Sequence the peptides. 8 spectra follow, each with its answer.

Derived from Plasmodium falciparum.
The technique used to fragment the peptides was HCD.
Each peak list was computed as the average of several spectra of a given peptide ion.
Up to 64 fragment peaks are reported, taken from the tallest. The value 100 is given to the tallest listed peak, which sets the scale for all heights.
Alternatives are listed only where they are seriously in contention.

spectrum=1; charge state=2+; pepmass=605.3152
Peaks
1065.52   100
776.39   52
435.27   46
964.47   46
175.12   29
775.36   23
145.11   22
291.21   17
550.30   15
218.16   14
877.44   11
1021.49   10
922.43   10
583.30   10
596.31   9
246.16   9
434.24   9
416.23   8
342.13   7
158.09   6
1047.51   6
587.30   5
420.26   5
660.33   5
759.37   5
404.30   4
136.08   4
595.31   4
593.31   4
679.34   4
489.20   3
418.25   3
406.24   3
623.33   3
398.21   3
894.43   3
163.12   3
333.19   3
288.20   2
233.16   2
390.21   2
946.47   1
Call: [+144.1021]-TSTPEDFIR
Probability correct: 99%
Runners-up: n/a
Monoisotopic mass: 1208.6159 Da
Matched peaks: y1 175.12; y2 288.20; y3 435.27; y4 550.30; y5 679.34; y6 776.39; y7 877.44; y8 964.47; b1 246.16; b2 333.19; b3 434.24; b5 660.33; b6 775.36; b7 922.43; y1-17 158.09; y3-17 418.25; y6-17 759.37; y8-18 946.47; b3-18 416.23; a1 218.16; a3 406.24; a7 894.43; p-18^2 596.31; internal PED 342.13; internal PEDF 489.20; whole tag 145.11

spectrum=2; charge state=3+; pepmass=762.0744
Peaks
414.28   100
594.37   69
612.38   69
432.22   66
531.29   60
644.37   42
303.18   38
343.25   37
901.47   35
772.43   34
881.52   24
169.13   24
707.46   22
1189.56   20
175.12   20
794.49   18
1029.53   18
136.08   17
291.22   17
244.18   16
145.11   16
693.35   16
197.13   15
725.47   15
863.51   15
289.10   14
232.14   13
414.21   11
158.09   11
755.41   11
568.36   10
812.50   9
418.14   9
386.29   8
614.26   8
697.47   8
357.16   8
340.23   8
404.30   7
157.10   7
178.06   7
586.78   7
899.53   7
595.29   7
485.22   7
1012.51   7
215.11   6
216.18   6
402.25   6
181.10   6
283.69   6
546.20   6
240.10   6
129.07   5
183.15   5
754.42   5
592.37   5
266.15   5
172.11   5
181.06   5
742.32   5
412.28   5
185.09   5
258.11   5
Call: [+144.1021]-VVAPTISSPVC[+57.0215]QEQLVEAGR
Probability correct: 99%
Runners-up: n/a
Monoisotopic mass: 2283.2015 Da
Matched peaks: y1 175.12; y2 232.14; y3 303.18; y4 432.22; y5 531.29; y5^2 266.15; y6 644.37; y7 772.43; y8 901.47; y9 1029.53; y10 1189.56; y10^2 595.29; y12^2 693.35; b1 244.18; b2 343.25; b3 414.28; b5 612.38; b6 725.47; b7 812.50; b8 899.53; y1-17 158.09; y2-17 215.11; y4-18 414.21; y7-18 754.42; y7-17 755.41; y9-17 1012.51; y10-17^2 586.78; b5-18 594.37; b6-18 707.46; b7-18 794.49; b8-18 881.52; a1 216.18; a3 386.29; a6 697.47; internal AG 129.07; internal SP-28 157.10; internal PV-28 169.13; internal SP 185.09; internal PV 197.13; internal QE-18 240.10; internal QE 258.11; internal C[+57.0215]Q 289.10; internal PVC[+57.0215] 357.16; internal C[+57.0215]QE 418.14; internal PVC[+57.0215]Q 485.22; internal C[+57.0215]QEQ 546.20; internal PVC[+57.0215]QE 614.26; internal PVC[+57.0215]QEQ 742.32; whole tag 145.11

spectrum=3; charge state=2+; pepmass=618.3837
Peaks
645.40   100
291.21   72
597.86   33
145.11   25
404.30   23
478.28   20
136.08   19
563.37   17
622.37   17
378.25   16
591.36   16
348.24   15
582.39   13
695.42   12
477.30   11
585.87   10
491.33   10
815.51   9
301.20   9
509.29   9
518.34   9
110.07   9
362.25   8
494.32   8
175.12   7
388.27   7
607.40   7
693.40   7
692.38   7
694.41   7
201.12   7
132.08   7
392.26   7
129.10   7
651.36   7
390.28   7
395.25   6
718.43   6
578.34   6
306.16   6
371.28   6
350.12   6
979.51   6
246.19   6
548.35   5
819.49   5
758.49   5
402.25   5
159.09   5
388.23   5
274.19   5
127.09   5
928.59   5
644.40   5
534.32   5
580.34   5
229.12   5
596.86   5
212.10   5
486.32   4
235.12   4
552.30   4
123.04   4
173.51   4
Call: [+144.1021]-YLGLPGSLK[+144.1021]
Probability correct: 99%
Runners-up: n/a
Monoisotopic mass: 1234.7529 Da
Matched peaks: y1 291.21; y2 404.30; y3 491.33; y4 548.35; y5 645.40; y6 758.49; y7 815.51; y8 928.59; b3 478.28; b4 591.36; y1-17 274.19; a4 563.37; internal SL 201.12; imm Y 136.08; whole tag 145.11

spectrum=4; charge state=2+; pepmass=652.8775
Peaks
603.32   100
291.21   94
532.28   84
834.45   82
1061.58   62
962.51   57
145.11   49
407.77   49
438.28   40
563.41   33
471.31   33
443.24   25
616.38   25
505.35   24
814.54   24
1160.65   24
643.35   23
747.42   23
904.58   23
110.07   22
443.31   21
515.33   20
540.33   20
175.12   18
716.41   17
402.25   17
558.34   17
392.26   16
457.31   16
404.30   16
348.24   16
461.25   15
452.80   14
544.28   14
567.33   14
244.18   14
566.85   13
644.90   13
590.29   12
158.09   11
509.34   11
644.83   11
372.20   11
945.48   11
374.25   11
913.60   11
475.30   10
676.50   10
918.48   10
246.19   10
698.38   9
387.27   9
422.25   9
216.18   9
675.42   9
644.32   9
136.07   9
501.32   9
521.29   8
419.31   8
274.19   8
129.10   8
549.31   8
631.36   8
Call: [+144.1021]-VVQSMTQLVR
Probability correct: 99%
Runners-up: n/a
Monoisotopic mass: 1303.7404 Da
Matched peaks: y1 175.12; y2 274.19; y3 387.27; y4 515.33; y5 616.38; y6 747.42; y7 834.45; y8 962.51; y9 1061.58; b1 244.18; b3 471.31; b4 558.34; b7 918.48; y1-17 158.09; y8-17 945.48; b4-18 540.33; a1 216.18; a3 443.31; whole tag 145.11

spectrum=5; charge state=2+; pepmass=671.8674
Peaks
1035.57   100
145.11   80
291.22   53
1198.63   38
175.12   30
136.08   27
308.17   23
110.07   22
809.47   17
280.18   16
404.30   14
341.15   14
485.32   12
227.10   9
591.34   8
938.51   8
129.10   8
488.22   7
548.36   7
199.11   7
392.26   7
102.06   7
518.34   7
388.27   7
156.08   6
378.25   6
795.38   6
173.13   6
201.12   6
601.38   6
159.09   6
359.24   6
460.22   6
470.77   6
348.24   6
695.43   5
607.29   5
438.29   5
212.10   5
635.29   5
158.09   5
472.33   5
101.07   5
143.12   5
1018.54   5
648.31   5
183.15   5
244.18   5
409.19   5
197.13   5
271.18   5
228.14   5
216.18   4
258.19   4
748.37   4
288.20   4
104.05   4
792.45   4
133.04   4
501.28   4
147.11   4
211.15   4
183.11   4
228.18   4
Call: [+144.1021]-YPENFFLLR
Probability correct: 99%
Runners-up: n/a
Monoisotopic mass: 1341.7203 Da
Matched peaks: y1 175.12; y2 288.20; y4 548.36; y5 695.43; y6 809.47; y7 938.51; y8 1035.57; b1 308.17; b4 648.31; b5 795.38; y1-17 158.09; y2-17 271.18; y6-17 792.45; y8-17 1018.54; a1 280.18; internal PEN 341.15; internal NFF 409.19; internal PENF 488.22; internal PENFF 635.29; internal PENFFL 748.37; imm E 102.06; imm Y 136.08; whole tag 145.11

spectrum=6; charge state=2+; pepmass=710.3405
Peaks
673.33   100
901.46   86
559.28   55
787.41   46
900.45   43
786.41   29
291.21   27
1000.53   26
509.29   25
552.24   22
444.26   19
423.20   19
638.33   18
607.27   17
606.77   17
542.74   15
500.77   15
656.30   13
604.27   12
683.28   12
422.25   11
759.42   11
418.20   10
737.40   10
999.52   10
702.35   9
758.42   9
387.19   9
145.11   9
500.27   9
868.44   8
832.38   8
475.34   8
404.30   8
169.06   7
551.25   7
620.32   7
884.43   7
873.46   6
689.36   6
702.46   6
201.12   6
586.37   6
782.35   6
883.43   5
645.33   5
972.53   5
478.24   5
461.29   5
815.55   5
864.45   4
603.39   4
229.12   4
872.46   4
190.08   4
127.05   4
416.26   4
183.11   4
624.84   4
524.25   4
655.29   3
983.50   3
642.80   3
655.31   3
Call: [+144.1021]-YDEMVESMK[+144.1021]
Probability correct: 99%
Runners-up: n/a
Monoisotopic mass: 1418.6665 Da
Matched peaks: y1 291.21; y2 422.25; y3 509.29; y4 638.33; y5 737.40; y6 868.44; b2 423.20; b3 552.24; b4 683.28; b5 782.35; y4-18 620.32; a3 524.25; a4 655.29; whole tag 145.11

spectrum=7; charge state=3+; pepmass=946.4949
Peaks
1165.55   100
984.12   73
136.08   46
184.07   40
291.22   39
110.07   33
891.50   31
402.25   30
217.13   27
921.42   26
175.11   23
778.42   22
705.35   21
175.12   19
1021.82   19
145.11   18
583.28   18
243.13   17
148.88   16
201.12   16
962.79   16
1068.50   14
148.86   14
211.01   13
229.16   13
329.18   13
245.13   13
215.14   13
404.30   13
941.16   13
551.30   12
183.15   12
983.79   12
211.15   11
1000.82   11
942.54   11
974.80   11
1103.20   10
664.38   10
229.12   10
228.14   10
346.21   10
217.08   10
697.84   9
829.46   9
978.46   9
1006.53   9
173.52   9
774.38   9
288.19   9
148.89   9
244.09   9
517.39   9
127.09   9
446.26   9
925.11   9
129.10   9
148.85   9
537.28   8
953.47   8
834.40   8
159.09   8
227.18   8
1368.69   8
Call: [+144.1021]-VSGYLNLAADLAHNFTDGLAIGASFR
Probability correct: 90%
Runners-up: n/a
Monoisotopic mass: 2836.4630 Da
Matched peaks: y1 175.12; y5 537.28; y9^2 446.26; y10 1006.53; y13 1368.69; b4 551.30; b5 664.38; b6 778.42; b7 891.50; imm H 110.07; imm Y 136.08; whole tag 145.11

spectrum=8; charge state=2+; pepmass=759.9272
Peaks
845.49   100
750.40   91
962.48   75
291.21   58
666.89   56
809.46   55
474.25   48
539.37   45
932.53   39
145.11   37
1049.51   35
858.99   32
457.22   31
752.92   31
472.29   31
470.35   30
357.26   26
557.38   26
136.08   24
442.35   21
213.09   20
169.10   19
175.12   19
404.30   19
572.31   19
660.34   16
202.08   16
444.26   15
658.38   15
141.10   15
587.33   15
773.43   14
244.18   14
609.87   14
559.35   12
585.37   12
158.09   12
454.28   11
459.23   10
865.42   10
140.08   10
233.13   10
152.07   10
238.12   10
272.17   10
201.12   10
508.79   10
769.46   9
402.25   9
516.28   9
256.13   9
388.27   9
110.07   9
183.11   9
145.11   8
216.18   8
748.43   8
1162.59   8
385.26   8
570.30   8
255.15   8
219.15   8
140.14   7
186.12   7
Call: [+144.1021]-VLLSPDYLPAMR
Probability correct: 99%
Runners-up: n/a
Monoisotopic mass: 1517.8398 Da
Matched peaks: y1 175.12; y4 474.25; y5 587.33; y6 750.40; y7 865.42; y8 962.48; y9 1049.51; y10 1162.59; b1 244.18; b2 357.26; b3 470.35; b4 557.38; b6 769.46; b7 932.53; y1-17 158.09; y4-17 457.22; y5-17 570.30; b4-18 539.37; a1 216.18; a3 442.35; internal PA-28 141.10; internal PA 169.10; internal LS-18 183.11; internal LS 201.12; internal PD 213.09; imm Y 136.08; whole tag 145.11